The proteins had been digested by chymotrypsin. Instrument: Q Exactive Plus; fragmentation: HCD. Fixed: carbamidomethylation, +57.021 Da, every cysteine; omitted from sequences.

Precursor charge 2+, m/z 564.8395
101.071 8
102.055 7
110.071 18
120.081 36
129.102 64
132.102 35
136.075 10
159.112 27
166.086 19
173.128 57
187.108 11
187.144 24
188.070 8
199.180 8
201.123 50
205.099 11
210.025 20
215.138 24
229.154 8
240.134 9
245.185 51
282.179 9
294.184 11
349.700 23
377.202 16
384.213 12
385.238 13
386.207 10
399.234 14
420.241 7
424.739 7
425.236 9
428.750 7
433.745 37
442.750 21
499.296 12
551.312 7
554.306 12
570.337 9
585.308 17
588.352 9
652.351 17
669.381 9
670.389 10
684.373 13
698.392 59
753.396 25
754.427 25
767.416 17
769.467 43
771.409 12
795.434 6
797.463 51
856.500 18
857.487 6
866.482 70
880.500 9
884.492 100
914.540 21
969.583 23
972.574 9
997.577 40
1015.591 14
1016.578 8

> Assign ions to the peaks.
132.102 -> y1 +L; 245.185 -> y2 +L; 914.540 -> y8; 1015.591 -> y9 +T; 215.138 -> b2 +IT; 499.296 -> b4 +QR; 570.337 -> b5 +A; 698.392 -> b6 +Q; 349.700 -> b6 2+; 797.463 -> b7 +V; 399.234 -> b7 2+; 884.492 -> b8 +S; 442.750 -> b8 2+; 997.577 -> b9 +L; 866.482 -> b8-H2O; 433.745 -> b8-H2O 2+; 187.144 -> a2; 769.467 -> a7; 856.500 -> a8; 969.583 -> a9; 159.112 -> internal-VS-CO; 173.128 -> internal-SL-CO; 187.108 -> internal-VS; 201.123 -> internal-SL; 101.071 -> immonium Q

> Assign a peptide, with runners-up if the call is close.
ITQRAQVSLL
Certainty: near certain, 99%
Could also be: none close

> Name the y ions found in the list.
y1, y2, y8 and y9.

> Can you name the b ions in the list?
b2, b4, b5, b6, b7, b8 and b9.

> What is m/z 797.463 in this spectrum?
m/z: 797.463 | Ion: b7 | Description: the first 7 residues (ITQRAQV), charge 1+